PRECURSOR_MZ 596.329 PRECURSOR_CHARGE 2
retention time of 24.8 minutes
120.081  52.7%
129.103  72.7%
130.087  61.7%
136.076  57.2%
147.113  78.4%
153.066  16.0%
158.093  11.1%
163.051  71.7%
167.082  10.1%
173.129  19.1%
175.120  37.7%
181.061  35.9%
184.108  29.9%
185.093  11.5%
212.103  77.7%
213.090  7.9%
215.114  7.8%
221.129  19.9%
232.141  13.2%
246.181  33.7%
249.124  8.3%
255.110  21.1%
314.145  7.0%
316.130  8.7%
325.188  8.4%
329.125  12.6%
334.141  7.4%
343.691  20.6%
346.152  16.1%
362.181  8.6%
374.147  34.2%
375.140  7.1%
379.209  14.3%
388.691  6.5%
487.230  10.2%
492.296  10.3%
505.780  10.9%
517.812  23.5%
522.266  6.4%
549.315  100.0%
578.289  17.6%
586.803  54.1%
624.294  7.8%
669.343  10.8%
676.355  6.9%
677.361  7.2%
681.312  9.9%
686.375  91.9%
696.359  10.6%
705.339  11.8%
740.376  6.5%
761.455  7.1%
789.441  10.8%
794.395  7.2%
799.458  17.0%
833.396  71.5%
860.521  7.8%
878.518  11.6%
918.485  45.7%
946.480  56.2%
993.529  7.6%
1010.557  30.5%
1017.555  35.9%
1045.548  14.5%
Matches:
* (+42.01)-DRPFFAGLVK [0.45]
Measured neutral mass: 1190.643 Da
Fragment ions: 147.113 (y1) | 246.181 (y2) | 878.518 (y8) | 517.812 (y9^2) | 314.145 (b2) | 705.339 (b5) | 388.691 (b6^2) | 833.396 (b7) | 946.480 (b8) | 1045.548 (b9) | 129.103 (y1-H2O) | 130.087 (y1-NH3) | 918.485 (a8) | 1017.555 (a9) | 120.081 (imm(F))

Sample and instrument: Origin (species): Homo sapiens. The sample: strain: Panc-1; material: pancreatic ductal adenocarcinoma cells; treatment: pull-down with bait Flag-PAI-1; extract: anti-Flag immunoprecipitate. Digestion of the proteins employed trypsin. Instrument: Q Exactive Plus, HCD.